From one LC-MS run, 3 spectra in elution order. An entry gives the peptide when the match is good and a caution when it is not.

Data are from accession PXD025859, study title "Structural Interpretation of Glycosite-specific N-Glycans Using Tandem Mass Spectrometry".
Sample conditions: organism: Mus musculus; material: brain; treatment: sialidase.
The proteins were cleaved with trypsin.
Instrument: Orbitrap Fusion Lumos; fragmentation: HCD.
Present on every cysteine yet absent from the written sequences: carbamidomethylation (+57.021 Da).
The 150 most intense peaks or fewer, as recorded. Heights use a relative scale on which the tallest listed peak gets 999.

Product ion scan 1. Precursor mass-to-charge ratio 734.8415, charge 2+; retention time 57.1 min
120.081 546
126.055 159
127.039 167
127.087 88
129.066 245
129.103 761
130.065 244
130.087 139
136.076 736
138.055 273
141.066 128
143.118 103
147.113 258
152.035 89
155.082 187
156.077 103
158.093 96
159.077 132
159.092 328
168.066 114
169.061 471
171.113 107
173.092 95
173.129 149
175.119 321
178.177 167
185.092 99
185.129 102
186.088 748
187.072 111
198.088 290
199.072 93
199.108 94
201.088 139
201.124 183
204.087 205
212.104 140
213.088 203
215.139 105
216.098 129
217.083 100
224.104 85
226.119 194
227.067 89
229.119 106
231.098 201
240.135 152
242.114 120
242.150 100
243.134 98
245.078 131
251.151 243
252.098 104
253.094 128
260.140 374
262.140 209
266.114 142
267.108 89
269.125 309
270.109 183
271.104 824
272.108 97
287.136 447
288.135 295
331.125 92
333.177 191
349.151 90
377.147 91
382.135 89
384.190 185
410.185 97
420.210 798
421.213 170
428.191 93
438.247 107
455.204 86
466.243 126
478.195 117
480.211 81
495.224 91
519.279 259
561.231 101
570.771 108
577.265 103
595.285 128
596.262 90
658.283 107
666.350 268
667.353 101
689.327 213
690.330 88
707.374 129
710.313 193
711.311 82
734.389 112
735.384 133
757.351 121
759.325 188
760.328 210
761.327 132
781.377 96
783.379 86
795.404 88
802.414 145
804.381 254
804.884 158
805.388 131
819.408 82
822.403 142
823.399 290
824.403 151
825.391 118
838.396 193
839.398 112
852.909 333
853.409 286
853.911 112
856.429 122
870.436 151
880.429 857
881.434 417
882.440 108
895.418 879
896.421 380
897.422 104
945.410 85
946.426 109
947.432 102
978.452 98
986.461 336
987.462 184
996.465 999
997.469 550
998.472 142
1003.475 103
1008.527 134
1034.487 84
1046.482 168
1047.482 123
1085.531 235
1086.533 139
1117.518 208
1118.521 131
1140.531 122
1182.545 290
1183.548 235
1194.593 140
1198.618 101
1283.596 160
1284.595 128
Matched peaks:
mz,ion
120.081,imm. F
129.103,y1-H2O
130.087,y1-NH3
147.113,y1
158.093,a2
159.092,imm. W
169.061,b2-NH3
186.088,b2
198.088,TGG-H2O internal
216.098,TGG internal
262.140,y2
269.125,b3-H2O
270.109,b3-NH3
287.136,b3
331.125,TGGD internal
333.177,y3
377.147,GGDF internal
420.210,y4
421.213,y4 iso1
455.204,b4-H2O
519.279,y5
666.350,y6
667.353,y6 iso1
781.377,y7
838.396,y8
839.398,y8 iso1
895.418,y9
896.421,y9 iso1
897.422,y9 iso2
978.452,y10-H2O
996.465,y10
997.469,y10 iso1
998.472,y10 iso2
1182.545,y11
1183.548,y11 iso1
1283.596,y12
1284.595,y12 iso1
Ranked matches:
1. GQTWTGGDFVSADK, very high
PTMs: none
Molecular formula: C64H93N17O23
Calculated mass: 1467.6630 Da
Share of listed intensity explained: 38%
Cleavages seen: 12 of 13
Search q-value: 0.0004
Precursor neutral mass: 1467.668 Da
Order not shown by the fragments: G1-Q2

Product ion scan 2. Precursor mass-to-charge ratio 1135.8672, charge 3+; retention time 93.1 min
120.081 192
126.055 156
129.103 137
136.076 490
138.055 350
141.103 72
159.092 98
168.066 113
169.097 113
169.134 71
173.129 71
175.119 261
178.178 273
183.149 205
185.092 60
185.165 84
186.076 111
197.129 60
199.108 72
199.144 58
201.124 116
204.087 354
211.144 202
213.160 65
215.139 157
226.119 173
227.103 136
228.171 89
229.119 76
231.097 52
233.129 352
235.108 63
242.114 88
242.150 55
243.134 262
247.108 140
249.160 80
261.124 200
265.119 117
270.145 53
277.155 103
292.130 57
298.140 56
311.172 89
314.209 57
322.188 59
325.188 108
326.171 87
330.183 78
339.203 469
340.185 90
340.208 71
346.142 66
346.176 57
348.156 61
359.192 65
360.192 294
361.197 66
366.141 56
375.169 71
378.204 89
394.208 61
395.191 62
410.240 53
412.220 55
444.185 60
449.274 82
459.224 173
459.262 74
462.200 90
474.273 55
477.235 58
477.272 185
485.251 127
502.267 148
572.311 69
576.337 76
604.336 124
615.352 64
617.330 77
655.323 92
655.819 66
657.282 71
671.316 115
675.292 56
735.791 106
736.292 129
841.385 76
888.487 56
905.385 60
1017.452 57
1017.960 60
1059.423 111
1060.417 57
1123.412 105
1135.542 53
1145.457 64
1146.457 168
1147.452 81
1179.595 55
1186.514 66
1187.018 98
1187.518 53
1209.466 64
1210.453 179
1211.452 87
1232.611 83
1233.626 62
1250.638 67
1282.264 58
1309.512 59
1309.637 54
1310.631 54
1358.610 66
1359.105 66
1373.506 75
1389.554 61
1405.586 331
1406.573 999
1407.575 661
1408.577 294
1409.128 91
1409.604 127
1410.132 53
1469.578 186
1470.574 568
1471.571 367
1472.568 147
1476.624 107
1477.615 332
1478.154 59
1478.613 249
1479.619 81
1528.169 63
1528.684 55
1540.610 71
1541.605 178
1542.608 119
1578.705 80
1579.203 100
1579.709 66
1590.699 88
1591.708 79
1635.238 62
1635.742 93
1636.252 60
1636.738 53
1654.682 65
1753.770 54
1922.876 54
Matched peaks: none
Ranked matches: unknown
Precursor neutral mass: 3404.580 Da

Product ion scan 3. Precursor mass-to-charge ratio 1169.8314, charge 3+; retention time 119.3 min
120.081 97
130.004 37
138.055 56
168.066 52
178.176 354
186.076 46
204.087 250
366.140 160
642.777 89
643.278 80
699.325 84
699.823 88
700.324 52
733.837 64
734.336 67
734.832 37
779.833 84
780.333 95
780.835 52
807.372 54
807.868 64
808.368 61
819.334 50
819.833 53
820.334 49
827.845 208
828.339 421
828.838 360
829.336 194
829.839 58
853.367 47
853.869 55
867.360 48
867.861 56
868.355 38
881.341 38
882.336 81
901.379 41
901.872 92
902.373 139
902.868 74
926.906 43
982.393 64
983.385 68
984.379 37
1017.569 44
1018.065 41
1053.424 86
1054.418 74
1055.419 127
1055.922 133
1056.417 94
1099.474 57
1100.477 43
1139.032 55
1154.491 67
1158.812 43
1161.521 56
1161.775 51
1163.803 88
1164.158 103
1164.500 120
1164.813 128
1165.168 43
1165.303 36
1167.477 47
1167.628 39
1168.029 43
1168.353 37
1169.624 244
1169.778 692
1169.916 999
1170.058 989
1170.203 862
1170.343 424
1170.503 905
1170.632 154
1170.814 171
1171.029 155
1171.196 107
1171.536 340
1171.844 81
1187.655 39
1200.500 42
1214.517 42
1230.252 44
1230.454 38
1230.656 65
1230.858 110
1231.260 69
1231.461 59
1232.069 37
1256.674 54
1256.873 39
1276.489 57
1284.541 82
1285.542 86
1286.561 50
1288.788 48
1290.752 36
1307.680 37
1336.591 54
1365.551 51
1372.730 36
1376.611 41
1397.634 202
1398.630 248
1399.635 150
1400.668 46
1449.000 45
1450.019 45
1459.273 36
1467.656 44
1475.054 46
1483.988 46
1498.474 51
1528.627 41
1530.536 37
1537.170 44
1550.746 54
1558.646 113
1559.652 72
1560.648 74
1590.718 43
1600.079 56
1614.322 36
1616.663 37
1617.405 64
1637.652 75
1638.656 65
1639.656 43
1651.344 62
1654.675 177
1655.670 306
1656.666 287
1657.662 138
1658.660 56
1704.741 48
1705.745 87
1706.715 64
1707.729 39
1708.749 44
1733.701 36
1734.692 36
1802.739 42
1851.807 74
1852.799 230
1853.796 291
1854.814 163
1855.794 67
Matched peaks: none
Ranked matches: unknown
Precursor neutral mass: 3506.472 Da